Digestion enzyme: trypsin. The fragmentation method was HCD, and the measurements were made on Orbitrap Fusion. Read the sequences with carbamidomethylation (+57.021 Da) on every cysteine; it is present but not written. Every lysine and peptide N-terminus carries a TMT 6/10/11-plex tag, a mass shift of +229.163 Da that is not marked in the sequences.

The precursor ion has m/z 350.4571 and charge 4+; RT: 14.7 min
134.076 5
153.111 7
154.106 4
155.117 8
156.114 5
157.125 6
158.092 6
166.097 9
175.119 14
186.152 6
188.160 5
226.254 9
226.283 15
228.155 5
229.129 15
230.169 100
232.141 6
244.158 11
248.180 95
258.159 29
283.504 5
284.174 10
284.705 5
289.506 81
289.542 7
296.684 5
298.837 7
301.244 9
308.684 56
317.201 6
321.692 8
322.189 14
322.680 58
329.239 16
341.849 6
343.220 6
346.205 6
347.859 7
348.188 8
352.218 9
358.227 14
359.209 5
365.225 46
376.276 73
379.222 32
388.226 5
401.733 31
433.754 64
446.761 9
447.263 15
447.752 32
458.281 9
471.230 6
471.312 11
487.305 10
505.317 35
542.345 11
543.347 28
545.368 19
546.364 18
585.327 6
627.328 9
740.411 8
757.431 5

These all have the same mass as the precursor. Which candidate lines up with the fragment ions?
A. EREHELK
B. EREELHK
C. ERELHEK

Which one? C, ERELHEK. b and y ions matched: 5 for A, 5 for B and 11 for C.

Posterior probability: 98%
Peak annotations: 376.276 is y(1) +K, 505.317 is y(2) +E, 321.692 is y(3)^2 +H, 359.209 is b(1) +E, 258.159 is b(2)^2 +R, 322.680 is b(3)^2 +E, 757.431 is b(4) +L, 379.222 is b(4)^2, 447.752 is b(5)^2 +H, 298.837 is b(5)^3, 341.849 is b(6)^3 +E, 487.305 is y(2)-H2O, 244.158 is y(2)-H2O^2, 433.754 is y(5)-H2O^2, 627.328 is b(3)-NH3, 740.411 is b(4)-NH3, 346.205 is p-NH3^4, 230.169 is intact tag